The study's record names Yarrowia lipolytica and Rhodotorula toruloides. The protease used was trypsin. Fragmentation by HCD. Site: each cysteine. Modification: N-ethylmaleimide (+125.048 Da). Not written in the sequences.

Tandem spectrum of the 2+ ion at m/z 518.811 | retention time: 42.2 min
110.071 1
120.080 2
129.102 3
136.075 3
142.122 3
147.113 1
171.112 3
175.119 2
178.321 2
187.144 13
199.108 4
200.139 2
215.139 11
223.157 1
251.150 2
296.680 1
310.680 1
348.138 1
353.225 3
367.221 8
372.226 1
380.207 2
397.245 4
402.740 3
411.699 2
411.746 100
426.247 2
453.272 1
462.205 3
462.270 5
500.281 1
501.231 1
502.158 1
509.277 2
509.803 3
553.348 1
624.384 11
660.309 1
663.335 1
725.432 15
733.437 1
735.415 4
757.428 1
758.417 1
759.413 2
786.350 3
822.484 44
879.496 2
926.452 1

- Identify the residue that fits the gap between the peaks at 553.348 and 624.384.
  The spacing comes out at 71.036. That corresponds to alanine (A), residue mass 71.037.

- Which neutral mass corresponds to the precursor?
  Mass (neutral) 1035.607 Da, computed as (m/z − 1.00728) × 2.

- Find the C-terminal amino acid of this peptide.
  A (alanine).

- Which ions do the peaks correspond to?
  397.245,y4
553.348,y5 +R
624.384,y6 +A
725.432,y7 +T
822.484,y8 +P
411.746,y8^2
462.270,y9^2 +T
215.139,b2 +IT
402.740,y8-H2O^2
187.144,a2
509.803,prec-H2O^2
171.112,internal-TP-CO
199.108,internal-TP
426.247,internal-PTAR

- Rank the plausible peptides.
  ITPTARPPLA, probability 99%

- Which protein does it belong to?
  RHTO0S07e00914g1_1 (RHTO0S_07e00914g, A0A061B4J2, Rhodotorula toruloides), residues 336 to 345 (shared; other genes: 2).

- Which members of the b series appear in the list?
  b2.

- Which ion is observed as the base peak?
  m/z 411.746 corresponds to y8^2, i.e. the last 8 residues (PTARPPLA), charge 2+.

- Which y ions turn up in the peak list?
  y4, y5, y6, y7, y8 and y9.